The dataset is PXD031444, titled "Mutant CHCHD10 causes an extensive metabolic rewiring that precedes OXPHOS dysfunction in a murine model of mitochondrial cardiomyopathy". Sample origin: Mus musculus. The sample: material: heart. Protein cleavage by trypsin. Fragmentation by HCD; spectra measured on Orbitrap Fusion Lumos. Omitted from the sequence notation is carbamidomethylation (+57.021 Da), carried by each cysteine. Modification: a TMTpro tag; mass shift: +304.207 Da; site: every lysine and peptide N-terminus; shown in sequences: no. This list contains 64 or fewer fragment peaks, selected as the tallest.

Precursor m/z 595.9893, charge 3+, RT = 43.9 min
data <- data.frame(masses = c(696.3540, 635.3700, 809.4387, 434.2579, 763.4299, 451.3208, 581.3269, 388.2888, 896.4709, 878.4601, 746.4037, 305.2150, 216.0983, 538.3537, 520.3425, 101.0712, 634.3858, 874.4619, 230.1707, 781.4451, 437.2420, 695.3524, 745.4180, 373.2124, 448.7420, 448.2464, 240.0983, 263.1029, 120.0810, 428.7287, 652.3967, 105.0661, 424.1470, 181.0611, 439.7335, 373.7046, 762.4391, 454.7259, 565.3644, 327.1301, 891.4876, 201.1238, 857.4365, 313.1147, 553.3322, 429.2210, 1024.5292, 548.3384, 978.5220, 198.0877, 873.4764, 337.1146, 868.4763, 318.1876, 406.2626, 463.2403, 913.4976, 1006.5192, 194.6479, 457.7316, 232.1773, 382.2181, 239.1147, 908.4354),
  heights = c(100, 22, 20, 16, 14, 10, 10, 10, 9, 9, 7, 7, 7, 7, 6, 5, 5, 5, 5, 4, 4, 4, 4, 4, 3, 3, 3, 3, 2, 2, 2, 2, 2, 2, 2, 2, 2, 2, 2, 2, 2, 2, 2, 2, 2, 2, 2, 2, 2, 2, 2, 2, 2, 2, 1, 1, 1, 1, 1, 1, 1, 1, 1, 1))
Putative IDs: no peptide assigned
Precursor neutral mass: 1784.946 Da